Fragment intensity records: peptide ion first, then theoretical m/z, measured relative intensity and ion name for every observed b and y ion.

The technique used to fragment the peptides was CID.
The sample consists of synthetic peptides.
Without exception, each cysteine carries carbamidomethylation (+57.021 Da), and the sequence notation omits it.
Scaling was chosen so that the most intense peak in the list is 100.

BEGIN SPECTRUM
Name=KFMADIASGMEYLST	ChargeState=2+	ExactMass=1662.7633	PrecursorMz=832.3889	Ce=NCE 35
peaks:
    '276.171' '2.0' b2+
    '320.182' '1.6' y3+
    '389.202' '1.4' b7++
    '407.211' '1.6' b3+
    '461.229' '1.1' b9++
    '478.248' '4.9' b4+
    '483.245' '5.2' y4+
    '591.270' '4.4' b11++
    '593.275' '7.3' b5+
    '612.288' '4.9' y5+
    '672.802' '23.4' b12++
    '706.359' '27.1' b6+
    '729.344' '25.6' b13++
    '743.328' '4.9' y6+
    '772.860' '100.0' b14++
    '777.396' '27.4' b7+
    '800.349' '40.6' y7+
    '864.428' '14.5' b8+
    '887.382' '11.0' y8+
    '921.450' '3.6' b9+
    '958.419' '18.3' y9+
    '1052.490' '17.9' b10+
    '1071.503' '6.9' y10+
    '1181.533' '13.8' b11+
    '1186.530' '3.3' y11+
    '1257.567' '3.0' y12+
    '1344.596' '14.3' b12+
    '1388.607' '1.4' y13+
    '1457.680' '19.8' b13+
    '1535.676' '1.1' y14+
    '1544.712' '0.2' b14+
END SPECTRUM

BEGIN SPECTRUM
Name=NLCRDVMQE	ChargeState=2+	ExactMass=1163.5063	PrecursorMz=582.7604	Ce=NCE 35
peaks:
    '228.134' '5.5' b2+
    '272.637' '0.6' b4++
    '276.119' '28.7' y2+
    '330.150' '1.1' b5++
    '388.165' '4.8' b3+
    '389.182' '2.9' y6++
    '407.159' '27.7' y3+
    '445.205' '11.8' b7++
    '469.197' '6.0' y7++
    '506.228' '4.4' y4+
    '509.234' '100.0' b8++
    '525.739' '14.9' y8++
    '544.266' '11.8' b4+
    '621.255' '2.9' y5+
    '659.293' '3.3' b5+
    '758.361' '50.3' b6+
    '777.356' '7.1' y6+
    '889.402' '85.6' b7+
    '937.387' '24.8' y7+
    '1017.460' '16.0' b8+
    '1050.471' '0.9' y8+
END SPECTRUM

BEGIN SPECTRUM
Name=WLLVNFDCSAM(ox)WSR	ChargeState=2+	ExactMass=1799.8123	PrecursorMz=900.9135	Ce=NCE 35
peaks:
    '262.151' '3.4' y2+
    '300.171' '19.6' b2+
    '413.255' '26.1' b3+
    '448.230' '16.9' y3+
    '457.186' '0.4' y7++
    '512.323' '12.2' b4+
    '514.700' '1.3' y8++
    '588.234' '1.2' y9++
    '595.266' '14.5' y4+
    '626.366' '5.7' b5+
    '645.255' '6.8' y10++
    '666.303' '11.0' y5+
    '694.790' '4.9' y11++
    '751.332' '36.8' y12++
    '753.335' '17.4' y6+
    '773.434' '8.0' b6+
    '807.874' '3.6' y13++
    '888.461' '9.1' b7+
    '913.365' '24.9' y7+
    '1028.392' '54.2' y8+
    '1048.492' '3.7' b8+
    '1135.524' '2.6' b9+
    '1175.461' '38.3' y9+
    '1206.561' '4.0' b10+
    '1289.504' '100.0' y10+
    '1353.597' '7.4' b11+
    '1388.572' '36.9' y11+
    '1501.656' '18.8' y12+
    '1539.676' '3.5' b12+
    '1614.740' '0.4' y13+
    '1626.708' '2.7' b13+
END SPECTRUM

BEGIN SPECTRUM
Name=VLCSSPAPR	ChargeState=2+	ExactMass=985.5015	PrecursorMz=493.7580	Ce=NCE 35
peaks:
    '175.119' '1.2' y1+
    '213.160' '24.7' b2+
    '220.634' '0.6' y4++
    '264.150' '0.5' y5++
    '272.172' '8.4' y2+
    '307.666' '0.1' y6++
    '343.209' '2.7' y3+
    '373.190' '35.4' b3+
    '387.682' '100.0' y7++
    '440.262' '65.8' y4+
    '444.224' '18.4' y8++
    '460.222' '7.0' b4+
    '527.294' '24.0' y5+
    '547.254' '20.6' b5+
    '614.326' '60.4' y6+
    '644.307' '1.0' b6+
    '715.344' '5.0' b7+
    '774.356' '98.0' y7+
    '812.397' '1.1' b8+
    '887.440' '1.6' y8+
END SPECTRUM

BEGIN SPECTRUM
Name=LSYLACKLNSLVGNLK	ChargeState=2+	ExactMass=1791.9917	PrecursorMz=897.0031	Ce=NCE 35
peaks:
    '260.197' '2.0' y2+
    '364.187' '11.7' b3+
    '374.240' '6.9' y3+
    '431.261' '40.3' y4+
    '475.262' '5.2' b8++
    '477.271' '10.6' b4+
    '479.290' '3.0' y9++
    '530.330' '38.5' y5+
    '532.284' '8.1' b9++
    '543.338' '8.6' y10++
    '548.308' '18.8' b5+
    '623.353' '23.2' y11++
    '632.342' '11.9' b11++
    '643.414' '18.9' y6+
    '658.871' '42.3' y12++
    '708.339' '31.9' b6+
    '710.387' '7.5' b13++
    '715.413' '52.7' y13++
    '730.446' '37.6' y7+
    '767.408' '60.7' b14++
    '796.945' '75.5' y14++
    '823.950' '55.7' b15++
    '836.433' '39.6' b7+
    '840.461' '100.0' y15++
    '844.489' '69.6' y8+
    '949.518' '34.9' b8+
    '957.573' '76.9' y9+
    '1063.560' '25.6' b9+
    '1085.668' '47.4' y10+
    '1150.593' '10.5' b10+
    '1245.698' '80.9' y11+
    '1263.677' '18.6' b11+
    '1316.735' '60.9' y12+
    '1362.745' '44.2' b12+
    '1419.766' '6.6' b13+
    '1429.820' '10.5' y13+
    '1533.809' '9.8' b14+
    '1592.883' '2.1' y14+
    '1646.893' '13.0' b15+
END SPECTRUM

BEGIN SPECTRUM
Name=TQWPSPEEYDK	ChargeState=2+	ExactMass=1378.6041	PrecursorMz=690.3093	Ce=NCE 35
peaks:
    '230.114' '23.8' b2+
    '262.140' '0.4' y2+
    '342.148' '0.1' y5++
    '416.193' '34.2' b3+
    '425.203' '1.2' y3+
    '434.190' '0.1' y7++
    '482.717' '0.2' y8++
    '513.246' '2.4' b4+
    '554.246' '1.5' y4+
    '575.756' '37.3' y9++
    '600.278' '1.9' b5+
    '639.786' '0.8' y10++
    '683.288' '0.3' y5+
    '780.341' '5.0' y6+
    '826.373' '0.9' b7+
    '867.373' '3.9' y7+
    '955.416' '1.1' b8+
    '964.426' '100.0' y8+
    '1118.479' '0.6' b9+
    '1150.505' '64.9' y9+
    '1233.506' '1.2' b10+
END SPECTRUM